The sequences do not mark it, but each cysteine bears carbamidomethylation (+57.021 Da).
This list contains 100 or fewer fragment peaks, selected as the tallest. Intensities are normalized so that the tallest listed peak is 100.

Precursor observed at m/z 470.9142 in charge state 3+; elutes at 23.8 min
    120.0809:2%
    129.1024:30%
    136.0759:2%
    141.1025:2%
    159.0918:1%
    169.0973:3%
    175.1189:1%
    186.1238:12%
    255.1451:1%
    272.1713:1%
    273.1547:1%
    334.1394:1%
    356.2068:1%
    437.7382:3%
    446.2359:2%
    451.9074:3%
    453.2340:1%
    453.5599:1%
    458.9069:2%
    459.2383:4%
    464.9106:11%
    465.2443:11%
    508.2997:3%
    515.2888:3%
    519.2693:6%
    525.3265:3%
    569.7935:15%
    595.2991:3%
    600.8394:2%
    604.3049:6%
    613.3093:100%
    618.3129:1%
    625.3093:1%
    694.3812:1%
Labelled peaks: 175.1189 y1, 272.1713 y2, 525.3265 y4, 356.2068 y5^2, 437.7382 y6^2, 519.2693 y7^2, 569.7935 y8^2, 613.3093 y9^2, 451.9074 y10^3, 186.1238 b2, 273.1547 b3, 508.2997 y4-NH3, 694.3812 y5-NH3, 604.3049 y9-H2O^2, 169.0973 b2-NH3, 255.1451 b3-H2O, 464.9106 precursor-H2O^3, 136.0759 Y immonium, 159.0918 W immonium, 465.2443 precursor-H2O^3 isotope
Proposed peptide: GKSTYYWPRPR
Confidence: 0.99
Calculated monoisotopic mass: 1409.7204 Da
Mass error: +0.2 ppm
Matched intensity: 77%
Backbone bonds with an ion: 9 of 10
Neutral mass: 1409.721 Da
Residues whose order the peaks leave open: P8-R9

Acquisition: Recorded for this sample: run type: standard. Method used for fragmentation: HCD. Sample: chemically synthesised peptides.